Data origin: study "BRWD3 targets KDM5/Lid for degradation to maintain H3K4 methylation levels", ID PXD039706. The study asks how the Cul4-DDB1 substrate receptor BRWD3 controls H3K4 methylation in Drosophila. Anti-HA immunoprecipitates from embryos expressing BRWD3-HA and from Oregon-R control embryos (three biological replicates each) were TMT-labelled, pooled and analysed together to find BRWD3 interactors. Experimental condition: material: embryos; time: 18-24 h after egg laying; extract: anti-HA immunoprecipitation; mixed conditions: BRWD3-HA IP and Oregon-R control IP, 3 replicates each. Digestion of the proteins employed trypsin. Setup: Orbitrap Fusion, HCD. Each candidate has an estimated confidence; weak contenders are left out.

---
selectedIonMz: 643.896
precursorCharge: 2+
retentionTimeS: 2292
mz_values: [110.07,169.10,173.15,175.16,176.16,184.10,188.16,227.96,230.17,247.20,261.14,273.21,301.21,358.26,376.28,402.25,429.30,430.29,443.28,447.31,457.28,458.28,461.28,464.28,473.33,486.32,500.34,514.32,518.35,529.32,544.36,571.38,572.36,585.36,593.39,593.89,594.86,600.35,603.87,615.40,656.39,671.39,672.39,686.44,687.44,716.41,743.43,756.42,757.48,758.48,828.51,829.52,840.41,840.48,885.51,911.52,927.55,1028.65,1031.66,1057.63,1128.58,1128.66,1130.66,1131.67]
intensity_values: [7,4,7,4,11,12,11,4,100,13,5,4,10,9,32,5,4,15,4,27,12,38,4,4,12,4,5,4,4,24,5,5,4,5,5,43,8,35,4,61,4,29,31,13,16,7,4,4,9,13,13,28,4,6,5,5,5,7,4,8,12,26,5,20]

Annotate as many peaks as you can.
ion	m/z
y1 +K[TMT6plex]	376.28
y2 +P	473.33
y3 +A	544.36
y8++	458.28
b1 +[TMT6plex]-A	301.21
b3 +AA	443.28
b4 +A	514.32
b5 +A	585.36
b6 +A	656.39
b7 +S	743.43
b9 +AP	911.52
y1-H2O	358.26
a1	273.21
a4	486.32
tag ion	230.17

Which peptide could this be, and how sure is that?
[TMT6plex]-AAAAAASAPK[TMT6plex] 0.99

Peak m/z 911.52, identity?
The m/z 911.52 peak is b9, meaning the first 9 residues (AAAAAASAP), charge 1+.